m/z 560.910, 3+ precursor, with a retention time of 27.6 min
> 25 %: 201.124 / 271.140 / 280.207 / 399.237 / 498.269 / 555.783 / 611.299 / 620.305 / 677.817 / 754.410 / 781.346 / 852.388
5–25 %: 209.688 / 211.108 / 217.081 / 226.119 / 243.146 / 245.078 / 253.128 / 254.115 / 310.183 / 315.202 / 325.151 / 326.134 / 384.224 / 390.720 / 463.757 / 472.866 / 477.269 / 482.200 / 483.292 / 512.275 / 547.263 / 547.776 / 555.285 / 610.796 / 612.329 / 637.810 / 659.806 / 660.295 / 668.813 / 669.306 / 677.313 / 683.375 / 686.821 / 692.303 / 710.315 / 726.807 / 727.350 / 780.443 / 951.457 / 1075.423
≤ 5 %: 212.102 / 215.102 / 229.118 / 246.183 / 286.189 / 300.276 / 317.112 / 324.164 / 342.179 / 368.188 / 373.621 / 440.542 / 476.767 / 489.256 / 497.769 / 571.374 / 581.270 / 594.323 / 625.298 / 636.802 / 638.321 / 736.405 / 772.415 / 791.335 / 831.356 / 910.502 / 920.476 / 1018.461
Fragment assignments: 280.207 = y2 | 571.374 = y4 | 286.189 = y4²⁺ | 399.237 = y6²⁺ | 463.757 = y7²⁺ | 547.263 = y8²⁺ | 726.807 = y11²⁺ | 229.118 = b2 | 780.443 = y6-NH3 | 390.720 = y6-NH3²⁺ | 498.269 = y8-H3PO4²⁺ | 555.783 = y9-H3PO4²⁺ | 620.305 = y10-H3PO4²⁺ | 660.295 = y10-H2O²⁺ | 677.817 = y11-H3PO4²⁺ | 727.350 = y12-H3PO4²⁺ | 211.108 = b2-H2O | 326.134 = b3-H2O | 201.124 = a2 | 215.102 = VD internal | 217.081 = DE-CO internal | 245.078 = DE internal
Match: EVDEDS(+79.97)EPER(+6.02)EVR(+6.02) [secure, 99%]
Mods: phosphorylation on S6, a heavy SILAC label on R10 and a heavy SILAC label on R13
Calculated monoisotopic mass: 1679.7078 Da
Explained intensity: 45%
Bond coverage: 6 of 12
Species: Homo sapiens
Observed mass: 1679.708 Da
Residues whose order the peaks leave open: E1-V2, D3-D5, P8-E9, R10-E11, V12-R13

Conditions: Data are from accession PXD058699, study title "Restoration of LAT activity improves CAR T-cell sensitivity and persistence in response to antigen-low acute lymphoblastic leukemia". The sample comes from Homo sapiens. Sample details: strain: Jurkat (CD22BBz CAR clone) co-incubated with NALM6; material: cells; time: 15 min co-incubation; extract: phosphopeptides (TiO2 and Fe-NTA enrichment); fraction: high pH fraction 5. The peptides result from digestion with trypsin. These are HCD spectra acquired on Q Exactive HF-X.